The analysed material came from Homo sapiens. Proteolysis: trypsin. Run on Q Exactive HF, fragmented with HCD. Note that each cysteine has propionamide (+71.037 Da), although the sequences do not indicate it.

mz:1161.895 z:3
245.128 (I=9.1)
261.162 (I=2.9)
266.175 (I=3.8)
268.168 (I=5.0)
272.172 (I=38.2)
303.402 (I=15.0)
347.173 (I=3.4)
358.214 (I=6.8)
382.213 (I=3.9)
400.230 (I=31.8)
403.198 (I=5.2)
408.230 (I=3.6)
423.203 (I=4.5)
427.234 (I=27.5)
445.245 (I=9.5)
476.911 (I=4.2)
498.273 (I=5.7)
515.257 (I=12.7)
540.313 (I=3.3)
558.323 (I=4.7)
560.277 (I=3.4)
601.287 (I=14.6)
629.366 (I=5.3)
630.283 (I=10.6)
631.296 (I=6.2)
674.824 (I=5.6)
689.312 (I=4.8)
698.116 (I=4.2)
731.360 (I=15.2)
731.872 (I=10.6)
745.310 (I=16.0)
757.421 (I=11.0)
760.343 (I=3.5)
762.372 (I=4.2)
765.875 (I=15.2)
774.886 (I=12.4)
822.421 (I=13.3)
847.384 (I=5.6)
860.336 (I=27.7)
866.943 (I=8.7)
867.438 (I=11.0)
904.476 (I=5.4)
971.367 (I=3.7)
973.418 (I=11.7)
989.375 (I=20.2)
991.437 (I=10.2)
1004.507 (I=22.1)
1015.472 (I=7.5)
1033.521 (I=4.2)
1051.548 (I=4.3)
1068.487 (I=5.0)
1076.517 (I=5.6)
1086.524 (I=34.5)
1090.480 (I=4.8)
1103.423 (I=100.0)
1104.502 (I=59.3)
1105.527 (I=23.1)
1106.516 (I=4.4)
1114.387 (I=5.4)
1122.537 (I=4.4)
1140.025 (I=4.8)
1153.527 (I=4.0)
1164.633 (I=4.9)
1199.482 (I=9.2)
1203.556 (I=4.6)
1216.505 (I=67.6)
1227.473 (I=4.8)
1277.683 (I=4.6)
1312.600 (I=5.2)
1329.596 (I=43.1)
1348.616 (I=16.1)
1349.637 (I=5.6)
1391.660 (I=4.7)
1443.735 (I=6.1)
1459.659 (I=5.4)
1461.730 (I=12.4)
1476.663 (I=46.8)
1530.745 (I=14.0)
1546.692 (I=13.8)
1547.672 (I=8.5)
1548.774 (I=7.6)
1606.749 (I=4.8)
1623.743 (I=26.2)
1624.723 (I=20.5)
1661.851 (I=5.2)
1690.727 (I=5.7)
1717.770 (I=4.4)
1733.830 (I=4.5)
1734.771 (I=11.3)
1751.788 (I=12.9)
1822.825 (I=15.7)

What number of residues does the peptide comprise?
A total of 31 residues.

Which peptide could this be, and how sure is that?
APVTFDESGSLPFLSLAQFFLLNEDDDDQPR
Probability correct: 98%

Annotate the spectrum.
y2 +PR	272.172
y3 +Q	400.230
y4 +D	515.257
y5 +D	630.283
y6 +D	745.310
y7 +D	860.336
y8 +E	989.375
y9 +N	1103.423
y10 +L	1216.505
y11 +L	1329.596
y12 +F	1476.663
y13 +F	1623.743
y14 +Q	1751.788
y15 +A	1822.825
b3 +APV	268.168
b7	760.343
b8 +S	847.384
b10 +GS	991.437
b11 +L	1104.502
b14 +PFL	1461.730
b15 +S	1548.774
b16 +L	1661.851
y8-H2O	971.367
y10-NH3	1199.482
y12-NH3	1459.659
y14-NH3	1734.771
b5-H2O	498.273
b10-H2O	973.418
b11-H2O	1086.524
b14-H2O	1443.735
b15-H2O	1530.745
int(PF)	245.128
int(FL)	261.162
int(AQF)	347.173
int(LPF)	358.214
int(FFL)	408.230
int(QFF)	423.203
int(PVTF)	445.245
int(PFLSLA)	629.366
int(PVTFDE)	689.312

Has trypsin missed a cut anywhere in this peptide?
Zero.